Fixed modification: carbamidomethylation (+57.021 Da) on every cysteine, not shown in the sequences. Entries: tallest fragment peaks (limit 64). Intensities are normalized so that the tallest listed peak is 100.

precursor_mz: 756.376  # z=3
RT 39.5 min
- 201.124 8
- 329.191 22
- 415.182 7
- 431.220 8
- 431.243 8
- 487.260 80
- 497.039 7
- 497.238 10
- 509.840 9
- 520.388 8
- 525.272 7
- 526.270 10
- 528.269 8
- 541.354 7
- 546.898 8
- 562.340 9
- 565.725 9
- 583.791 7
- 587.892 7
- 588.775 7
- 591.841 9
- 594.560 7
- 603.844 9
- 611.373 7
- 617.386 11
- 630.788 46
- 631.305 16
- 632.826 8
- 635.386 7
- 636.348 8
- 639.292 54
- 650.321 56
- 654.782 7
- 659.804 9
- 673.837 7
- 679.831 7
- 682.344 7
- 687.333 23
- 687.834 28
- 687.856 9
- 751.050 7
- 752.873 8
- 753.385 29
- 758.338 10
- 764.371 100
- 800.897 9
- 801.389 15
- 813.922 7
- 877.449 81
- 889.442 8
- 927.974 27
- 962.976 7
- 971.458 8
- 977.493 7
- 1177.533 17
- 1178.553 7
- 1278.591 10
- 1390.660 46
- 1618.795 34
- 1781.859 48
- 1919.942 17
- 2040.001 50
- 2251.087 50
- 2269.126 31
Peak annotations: 329.191 (y3 +PGR); 487.260 (y5 +GT); 650.321 (y6 +Y); 764.371 (y7 +N); 877.449 (y8 +L); 962.976 (y17(2+)); 588.775 (b10(2+)); 639.292 (b11(2+) +T); 1390.660 (b12 +I); 753.385 (b7-NH3); 630.788 (b11-NH3(2+)); 687.333 (b12-NH3(2+)); 800.897 (b14-NH3(2+)); 201.124 (a2); 687.834 (b12-NH3(2+) 13C)
Leading candidate: VENALDKDYQTILNYGTPGR
Match probability: 0.90
Formula: C99H155N27O34
Share of listed intensity explained: 49%
Backbone bonds with an ion: 8 of 19
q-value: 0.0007
Protein's organism: Caulobacter vibrioides
Neutral mass: 2266.106 Da

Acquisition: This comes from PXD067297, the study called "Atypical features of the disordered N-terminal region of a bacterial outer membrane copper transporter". Source organism: Caulobacter vibrioides NA1000. Recorded for this sample: strain: NA1000; medium: PYE. The protease here was trypsin. The data come from timsTOF Pro.